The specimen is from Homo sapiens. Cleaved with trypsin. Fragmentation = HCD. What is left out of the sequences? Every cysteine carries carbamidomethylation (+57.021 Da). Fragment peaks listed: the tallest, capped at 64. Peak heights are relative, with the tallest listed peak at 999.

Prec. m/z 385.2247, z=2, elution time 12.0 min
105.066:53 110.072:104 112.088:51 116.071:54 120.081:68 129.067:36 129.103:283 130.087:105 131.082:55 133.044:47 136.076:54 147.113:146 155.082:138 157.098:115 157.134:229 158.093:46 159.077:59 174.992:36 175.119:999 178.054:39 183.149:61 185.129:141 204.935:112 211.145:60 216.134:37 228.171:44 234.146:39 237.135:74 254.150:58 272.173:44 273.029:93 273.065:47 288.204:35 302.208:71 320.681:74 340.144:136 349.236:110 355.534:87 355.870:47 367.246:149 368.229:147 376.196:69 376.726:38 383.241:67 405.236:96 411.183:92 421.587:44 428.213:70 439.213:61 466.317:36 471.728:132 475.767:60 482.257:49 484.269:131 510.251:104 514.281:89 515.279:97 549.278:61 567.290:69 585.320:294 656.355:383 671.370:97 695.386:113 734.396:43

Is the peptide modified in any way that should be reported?
No.

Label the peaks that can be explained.
147.11 [y1], 383.24 [y3], 514.28 [y4], 585.32 [y5], 656.36 [y6], 185.13 [b2], 129.10 [y1-H2O], 130.09 [y1-NH3], 157.13 [a2], 228.17 [a3], 340.14 [internal-AMH], 411.18 [internal-AAMH], 439.21 [internal-AMHV], 110.07 [immonium H]

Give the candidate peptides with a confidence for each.
IAAMHVK - very high, 98%

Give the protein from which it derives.
Poly(A) polymerase alpha (PAPOLA, P51003), residues 483 to 489.

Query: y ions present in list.
y1, y3, y4, y5 and y6.

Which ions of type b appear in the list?
b2.

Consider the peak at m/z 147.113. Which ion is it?
The ion at m/z 147.113 is y1, corresponding to the last residue (K), charge 1+.